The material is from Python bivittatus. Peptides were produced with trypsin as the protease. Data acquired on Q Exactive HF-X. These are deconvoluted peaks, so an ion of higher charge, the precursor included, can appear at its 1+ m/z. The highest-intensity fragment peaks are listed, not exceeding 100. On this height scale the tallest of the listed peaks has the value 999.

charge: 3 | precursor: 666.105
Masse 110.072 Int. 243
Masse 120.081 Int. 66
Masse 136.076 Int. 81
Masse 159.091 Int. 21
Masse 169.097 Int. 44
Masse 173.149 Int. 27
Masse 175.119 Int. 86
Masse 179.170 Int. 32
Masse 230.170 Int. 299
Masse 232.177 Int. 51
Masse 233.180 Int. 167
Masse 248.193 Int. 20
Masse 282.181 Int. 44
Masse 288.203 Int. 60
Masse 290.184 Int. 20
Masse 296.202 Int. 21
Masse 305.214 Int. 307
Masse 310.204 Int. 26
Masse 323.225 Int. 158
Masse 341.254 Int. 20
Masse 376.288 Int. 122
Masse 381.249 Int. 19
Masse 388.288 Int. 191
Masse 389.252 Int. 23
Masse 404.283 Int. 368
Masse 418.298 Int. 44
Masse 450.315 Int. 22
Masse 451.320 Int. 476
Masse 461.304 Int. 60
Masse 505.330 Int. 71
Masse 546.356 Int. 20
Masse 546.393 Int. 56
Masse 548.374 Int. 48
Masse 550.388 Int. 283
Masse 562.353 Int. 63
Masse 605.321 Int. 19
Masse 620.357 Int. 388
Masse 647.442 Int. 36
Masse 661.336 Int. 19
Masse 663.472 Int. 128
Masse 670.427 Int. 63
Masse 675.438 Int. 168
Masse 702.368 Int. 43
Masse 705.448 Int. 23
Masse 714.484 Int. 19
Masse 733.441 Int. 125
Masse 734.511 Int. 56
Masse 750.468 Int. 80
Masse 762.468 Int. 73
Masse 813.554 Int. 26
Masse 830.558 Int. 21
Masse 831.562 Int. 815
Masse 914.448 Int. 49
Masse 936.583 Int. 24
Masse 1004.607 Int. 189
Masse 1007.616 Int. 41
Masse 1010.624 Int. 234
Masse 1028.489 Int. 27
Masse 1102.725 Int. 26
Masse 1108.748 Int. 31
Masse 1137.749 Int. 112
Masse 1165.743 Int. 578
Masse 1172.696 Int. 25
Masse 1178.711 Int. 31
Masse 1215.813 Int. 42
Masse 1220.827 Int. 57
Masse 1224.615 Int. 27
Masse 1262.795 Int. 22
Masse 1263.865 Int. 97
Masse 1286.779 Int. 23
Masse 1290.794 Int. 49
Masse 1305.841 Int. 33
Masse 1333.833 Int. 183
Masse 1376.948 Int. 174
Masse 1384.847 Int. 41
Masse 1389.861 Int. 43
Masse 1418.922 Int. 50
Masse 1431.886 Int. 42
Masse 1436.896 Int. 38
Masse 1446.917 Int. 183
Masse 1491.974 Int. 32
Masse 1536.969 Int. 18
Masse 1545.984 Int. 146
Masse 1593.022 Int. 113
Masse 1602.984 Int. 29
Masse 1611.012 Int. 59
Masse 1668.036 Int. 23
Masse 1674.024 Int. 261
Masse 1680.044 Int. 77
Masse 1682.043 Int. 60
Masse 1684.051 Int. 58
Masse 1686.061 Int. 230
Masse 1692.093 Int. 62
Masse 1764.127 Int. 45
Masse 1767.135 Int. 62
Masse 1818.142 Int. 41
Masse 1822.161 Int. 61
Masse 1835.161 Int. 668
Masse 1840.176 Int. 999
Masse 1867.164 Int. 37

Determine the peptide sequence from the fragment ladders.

Precursor (3+) at m/z 666.105: neutral mass 1995.293 Da.

y series, reading in from the C-terminus, initial value water plus a proton (19.018):
y1 451.320: +432.302 = K(+304.21)
y2 550.388: +99.068 = V
y3 663.472: +113.084 = L/I
y4 734.511: +71.039 = A
y5 831.562: +97.051 = P
y6 1263.865: +432.303 = K(+304.21)
y7 1376.948: +113.083 = L/I
y8 1491.974: +115.026 = D
y9 1593.022: +101.048 = T
End of the y ladder to MH+: 403.28 = V with the terminal +304.21

The b-ion series, read from the N-terminus, with a start of 1.007 (one proton):
b1 404.283: +403.276 = V with the terminal +304.21
b2 505.330: +101.047 = T
b3 620.357: +115.027 = D
b4 733.441: +113.084 = L/I
b5 1165.743: +432.302 = K(+304.21)
b6 1262.795: +97.052 = P
b7 1333.833: +71.038 = A
b8 1446.917: +113.084 = L/I
b9 1545.984: +99.067 = V
Last b ion to whole peptide (MH+, less water): 432.31 = K(+304.21)

(+304.21)-VTDLK(+304.21)PAIVK(+304.21), calculated mass 1995.291 Da, is the peptide that was matched. The steps do not tell L from I, so the letters chosen there are not shown by the ladders.

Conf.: confident, 99%
Peaks accounted for: y1 451.320; y2 550.388; y3 663.472; y4 734.511; y5 831.562; y6 1263.865; y7 1376.948; y8 1491.974; y9 1593.022; b1 404.283; b2 505.330; b3 620.357; b4 733.441; b5 1165.743; b6 1262.795; b7 1333.833; b8 1446.917; b9 1545.984; a1 376.288; a4 705.448; a5 1137.749; a7 1305.841; a8 1418.922; internal PAI 282.181; internal PAIV 381.249; internal LK(+304.21)PA 714.484; internal TDLK(+304.21) 762.468; cleaved tag 305.214